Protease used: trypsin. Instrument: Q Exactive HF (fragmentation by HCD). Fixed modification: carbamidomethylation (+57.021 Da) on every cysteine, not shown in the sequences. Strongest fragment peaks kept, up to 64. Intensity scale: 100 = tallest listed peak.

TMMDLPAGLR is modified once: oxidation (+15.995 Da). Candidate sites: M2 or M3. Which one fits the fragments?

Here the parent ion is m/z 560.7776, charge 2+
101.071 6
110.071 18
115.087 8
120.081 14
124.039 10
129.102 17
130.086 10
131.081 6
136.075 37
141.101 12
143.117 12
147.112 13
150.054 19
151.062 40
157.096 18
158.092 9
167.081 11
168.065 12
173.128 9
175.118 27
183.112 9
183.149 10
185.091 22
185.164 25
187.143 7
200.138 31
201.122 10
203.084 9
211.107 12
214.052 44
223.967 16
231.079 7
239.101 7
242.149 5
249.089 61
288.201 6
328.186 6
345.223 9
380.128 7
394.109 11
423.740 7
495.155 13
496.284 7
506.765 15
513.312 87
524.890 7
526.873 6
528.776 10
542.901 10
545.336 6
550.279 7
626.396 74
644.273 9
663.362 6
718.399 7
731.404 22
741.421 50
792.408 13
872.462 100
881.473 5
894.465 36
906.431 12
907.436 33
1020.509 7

M2 accounts for b2 at 249.089 and y8 at 872.462, which M3 cannot do. The modified site is M2, giving TM[Oxidation]MDLPAGLR.

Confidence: firm, 99%
Assignments:
y1-NH3	158.092
y1	175.118
b2-CH4SO	185.091
b2-H2O	231.079
int. AGL	242.149
b2	249.089
y2	288.201
y3	345.223
b3	380.128
int. M[Oxidation]MD	394.109
b4	495.155
y5-NH3	496.284
y5	513.312
precursor-CH4SO^2+	528.776
y6	626.396
y7	741.421
y8	872.462